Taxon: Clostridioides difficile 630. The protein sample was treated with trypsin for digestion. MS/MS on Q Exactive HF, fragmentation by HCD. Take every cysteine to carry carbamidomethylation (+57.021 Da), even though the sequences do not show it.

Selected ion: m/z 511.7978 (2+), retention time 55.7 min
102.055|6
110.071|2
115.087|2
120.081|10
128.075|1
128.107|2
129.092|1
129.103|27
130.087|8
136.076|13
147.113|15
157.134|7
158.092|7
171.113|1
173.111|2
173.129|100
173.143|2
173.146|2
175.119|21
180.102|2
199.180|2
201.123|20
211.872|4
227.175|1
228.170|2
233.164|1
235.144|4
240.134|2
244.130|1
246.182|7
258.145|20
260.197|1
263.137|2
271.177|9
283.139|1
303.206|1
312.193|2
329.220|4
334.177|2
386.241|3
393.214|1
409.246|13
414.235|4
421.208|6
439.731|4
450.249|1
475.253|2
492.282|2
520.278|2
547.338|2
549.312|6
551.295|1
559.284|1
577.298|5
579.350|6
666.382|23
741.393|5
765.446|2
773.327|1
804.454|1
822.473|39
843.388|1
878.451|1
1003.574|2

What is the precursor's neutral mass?
The calculation (m/z − 1.00728) × 2 returns 1021.581 Da.

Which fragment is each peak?
* 147.113 = y1
* 246.182 = y2
* 409.246 = y3
* 579.350 = y5
* 666.382 = y6
* 765.446 = y7
* 822.473 = y8
* 201.123 = b2
* 258.145 = b3
* 129.103 = y1-H2O
* 130.087 = y1-NH3
* 228.170 = y2-H2O
* 804.454 = y8-H2O
* 240.134 = b3-H2O
* 173.129 = a2
* 171.113 = int LG
* 235.144 = int YV-CO
* 244.130 = int GVS
* 263.137 = int YV
* 334.177 = int GIY
* 421.208 = int SGIY
* 136.076 = imm. Y

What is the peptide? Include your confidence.
SLGVSGIYVK
Certainty: 99%

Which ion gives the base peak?
The ion at m/z 173.129 is a2, corresponding to the first 2 residues (SL), charge 1+, minus CO.

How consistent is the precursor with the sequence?
The deviation from the calculated m/z of 511.7977 is +0.2 ppm.